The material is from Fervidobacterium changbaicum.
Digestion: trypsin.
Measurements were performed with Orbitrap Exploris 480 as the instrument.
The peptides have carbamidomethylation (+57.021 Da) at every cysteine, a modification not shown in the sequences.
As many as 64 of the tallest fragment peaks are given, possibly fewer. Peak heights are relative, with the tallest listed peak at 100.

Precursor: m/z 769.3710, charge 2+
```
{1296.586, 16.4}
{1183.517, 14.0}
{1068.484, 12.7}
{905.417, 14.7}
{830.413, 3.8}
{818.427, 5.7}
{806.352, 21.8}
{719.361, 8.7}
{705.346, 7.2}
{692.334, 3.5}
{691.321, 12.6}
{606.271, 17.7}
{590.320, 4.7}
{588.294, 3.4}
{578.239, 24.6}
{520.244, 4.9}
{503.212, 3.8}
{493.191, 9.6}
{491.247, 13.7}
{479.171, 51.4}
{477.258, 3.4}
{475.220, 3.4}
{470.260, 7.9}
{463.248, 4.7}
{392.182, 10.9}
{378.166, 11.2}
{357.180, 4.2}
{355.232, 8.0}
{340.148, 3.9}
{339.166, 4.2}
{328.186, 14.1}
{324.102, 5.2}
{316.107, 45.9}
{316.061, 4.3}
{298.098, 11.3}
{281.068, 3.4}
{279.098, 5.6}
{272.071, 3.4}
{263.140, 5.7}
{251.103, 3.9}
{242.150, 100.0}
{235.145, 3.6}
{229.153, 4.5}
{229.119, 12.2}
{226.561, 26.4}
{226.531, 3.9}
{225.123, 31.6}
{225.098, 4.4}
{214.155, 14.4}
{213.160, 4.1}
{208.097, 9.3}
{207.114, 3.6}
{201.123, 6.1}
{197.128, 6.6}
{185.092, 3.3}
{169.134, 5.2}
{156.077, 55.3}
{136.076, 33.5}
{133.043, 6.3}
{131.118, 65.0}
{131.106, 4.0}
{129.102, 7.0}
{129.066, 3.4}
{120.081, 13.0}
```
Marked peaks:
y1: 156.077
y2: 316.107
y3: 479.171
y4: 578.239
y5: 691.321
y6: 806.352
y7: 905.417
y8: 1068.484
y9: 1183.517
y10: 1296.586
b2: 242.150
b3: 355.232
b4: 470.260
y2-H2O: 298.098
b2-NH3: 225.123
a2: 214.155
int LD-CO: 201.123
int IV: 213.160
int LD: 229.119
int YV-CO: 235.145
int DY-CO: 251.103
int YV: 263.140
int DY: 279.098
int YC: 324.102
int VDI: 328.186
int DYV: 378.166
int LDY: 392.182
int LDYV: 491.247
int DYVD: 493.191
int QLDY: 520.244
imm C(cam): 133.043
imm Y: 136.076
Ranked matches:
1) LQLDYVDIVYCH [very high]
Modified residues: only the fixed ones
Monoisotopic mass: 1536.7283 Da
Mass error: -0.5 ppm
Explained intensity: 70%
Bond coverage: 10 of 11
Protein match: Aldo/keto reductase (CBS1_02535, A0ABX5QQV1)
Residues: 109-120
Species: Fervidobacterium changbaicum
Neutral mass: 1536.727 Da
Termini: one end was not made by the enzyme
Residues whose order the peaks leave open: L1-Q2